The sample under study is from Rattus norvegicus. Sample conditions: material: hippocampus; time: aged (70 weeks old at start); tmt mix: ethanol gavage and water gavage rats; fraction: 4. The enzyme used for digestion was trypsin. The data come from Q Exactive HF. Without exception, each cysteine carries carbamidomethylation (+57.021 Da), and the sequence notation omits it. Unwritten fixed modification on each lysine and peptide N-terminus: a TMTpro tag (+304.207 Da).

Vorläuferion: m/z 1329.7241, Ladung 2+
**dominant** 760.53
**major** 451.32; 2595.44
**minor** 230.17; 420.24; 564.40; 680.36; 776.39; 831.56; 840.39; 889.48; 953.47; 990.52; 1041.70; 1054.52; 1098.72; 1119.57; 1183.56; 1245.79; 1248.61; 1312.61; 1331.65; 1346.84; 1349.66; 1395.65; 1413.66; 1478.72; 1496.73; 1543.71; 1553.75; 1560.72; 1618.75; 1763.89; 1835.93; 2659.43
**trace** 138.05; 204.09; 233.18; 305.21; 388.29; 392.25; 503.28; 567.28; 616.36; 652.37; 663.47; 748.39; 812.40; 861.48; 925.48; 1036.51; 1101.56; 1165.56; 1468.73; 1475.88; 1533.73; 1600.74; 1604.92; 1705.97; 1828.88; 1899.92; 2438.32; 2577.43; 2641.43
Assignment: DM[Oxidation]LCITEETFGPLAPVIK (high)
Modifications: oxidation on M2
Backbone bonds with an ion: 16 of 17
Residues whose order the peaks leave open: P12-L13
Labelled peaks: 305.21 [cleaved tag], 392.25 [a1], 420.24 [b1], 451.32 [y1], 503.28 [b2-CH4SO], 564.40 [y2], 567.28 [b2], 616.36 [b3-CH4SO], 652.37 [a3], 663.47 [y3], 680.36 [b3], 760.53 [y4], 776.39 [b4-CH4SO], 812.40 [a4], 831.56 [y5], 840.39 [b4], 889.48 [b5-CH4SO], 925.48 [a5], 953.47 [b5], 990.52 [b6-CH4SO], 1036.51 [b6-H2O], 1041.70 [y7], 1054.52 [b6], 1098.72 [y8], 1119.57 [b7-CH4SO], 1165.56 [b7-H2O], 1183.56 [b7], 1245.79 [y9], 1248.61 [b8-CH4SO], 1312.61 [b8], 1346.84 [y10], 1349.66 [b9-CH4SO], 1395.65 [b9-H2O], 1413.66 [b9], 1475.88 [y11], 1496.73 [b10-CH4SO], 1553.75 [b11-CH4SO], 1560.72 [b10], 1604.92 [y12], 1705.97 [y13], 1763.89 [b13-CH4SO]